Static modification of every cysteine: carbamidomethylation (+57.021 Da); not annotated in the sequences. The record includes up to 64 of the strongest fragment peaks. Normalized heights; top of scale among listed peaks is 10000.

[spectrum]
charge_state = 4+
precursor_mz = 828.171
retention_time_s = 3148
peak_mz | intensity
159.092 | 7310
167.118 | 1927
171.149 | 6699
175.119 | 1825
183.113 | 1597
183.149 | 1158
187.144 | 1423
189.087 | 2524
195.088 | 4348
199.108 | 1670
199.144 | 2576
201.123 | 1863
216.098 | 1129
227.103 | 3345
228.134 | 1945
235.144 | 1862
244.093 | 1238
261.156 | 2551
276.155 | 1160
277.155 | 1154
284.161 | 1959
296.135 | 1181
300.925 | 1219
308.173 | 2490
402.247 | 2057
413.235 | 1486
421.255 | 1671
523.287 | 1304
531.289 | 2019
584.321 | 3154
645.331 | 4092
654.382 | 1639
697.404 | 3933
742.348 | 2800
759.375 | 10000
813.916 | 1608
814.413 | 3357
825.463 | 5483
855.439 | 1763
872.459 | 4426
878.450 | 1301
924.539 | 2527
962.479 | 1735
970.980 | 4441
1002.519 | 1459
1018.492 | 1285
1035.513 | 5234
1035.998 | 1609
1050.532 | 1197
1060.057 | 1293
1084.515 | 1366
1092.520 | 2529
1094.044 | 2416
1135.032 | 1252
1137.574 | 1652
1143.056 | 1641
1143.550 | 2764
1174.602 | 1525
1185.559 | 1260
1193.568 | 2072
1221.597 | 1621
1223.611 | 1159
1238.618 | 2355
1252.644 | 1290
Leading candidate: GHLLYLQVTTNEGEQFQITSHVSGFYVNK - confident
PTMs: none; Formula: C150H225N39O46; Calculated monoisotopic mass: 3308.6466 Da; Explained intensity: 40%; Bonds covered: 18 of 28; Precursor neutral mass: 3308.655 Da; Order taken from the database: G1-H2, G13-Q15, F16-I18, H21-V22, S23-F25, Y26-V27, N28-K29
Interpreted peaks:
m/z 195.088: b2
m/z 261.156: y2
m/z 308.173: b3
m/z 413.235: b7 2+
m/z 421.255: b4
m/z 523.287: y4
m/z 584.321: b5
m/z 697.404: b6
m/z 813.916: y14 2+
m/z 814.413: y7
m/z 825.463: b7
m/z 924.539: b8
m/z 962.479: y17-NH3 2+
m/z 970.980: y17 2+
m/z 1035.513: y18 2+
m/z 1050.532: y9
m/z 1092.520: y19 2+
m/z 1137.574: y10
m/z 1143.056: y20 2+
m/z 1143.550: y20 2+ iso1
m/z 1193.568: y21 2+
m/z 1221.597: y11-NH3
m/z 1238.618: y11

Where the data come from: Sample details: organism: Botrytis cinerea; strain: B05.10; material: mycelium; genotype: wild type; medium: YEPD; extract: anti-lactyllysine enriched tryptic peptides. Enzyme used for proteolysis: trypsin. The instrument in this experiment was Q Exactive HF; ions were fragmented by HCD.